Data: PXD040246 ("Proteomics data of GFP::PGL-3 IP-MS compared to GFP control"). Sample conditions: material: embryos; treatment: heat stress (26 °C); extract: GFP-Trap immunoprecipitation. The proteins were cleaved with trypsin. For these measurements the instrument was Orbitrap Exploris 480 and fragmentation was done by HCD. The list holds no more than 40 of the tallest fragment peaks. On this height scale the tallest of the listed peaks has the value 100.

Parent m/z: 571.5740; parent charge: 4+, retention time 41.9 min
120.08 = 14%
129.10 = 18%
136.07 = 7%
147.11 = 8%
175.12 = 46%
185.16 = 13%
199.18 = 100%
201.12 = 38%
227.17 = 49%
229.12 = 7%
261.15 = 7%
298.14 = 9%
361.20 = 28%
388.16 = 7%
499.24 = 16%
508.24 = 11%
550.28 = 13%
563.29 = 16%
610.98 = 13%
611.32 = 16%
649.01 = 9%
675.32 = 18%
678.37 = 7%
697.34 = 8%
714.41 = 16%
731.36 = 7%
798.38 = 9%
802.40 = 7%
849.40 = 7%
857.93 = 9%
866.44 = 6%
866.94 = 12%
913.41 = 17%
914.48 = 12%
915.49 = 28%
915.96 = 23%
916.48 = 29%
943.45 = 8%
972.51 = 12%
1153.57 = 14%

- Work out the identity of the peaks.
  m/z 147.11: y1 +K
m/z 261.15: y2 +N
m/z 731.36: y5 +HFW
m/z 943.45: y7 +PD
m/z 1153.57: y9 +PL
m/z 802.40: y13++
m/z 866.44: y14++ +Q
m/z 915.96: y15++ +V
m/z 610.98: y15+++
m/z 972.51: y16++ +I
m/z 227.17: b2 +IL
m/z 129.10: y1-H2O
m/z 857.93: y14-NH3++
m/z 199.18: a2
m/z 120.08: imm(F)
m/z 611.32: y15+++ isotope
m/z 866.94: y14++ isotope

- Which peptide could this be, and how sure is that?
  ILIIVQNAHKPLPDHFWNK (prob. 99%)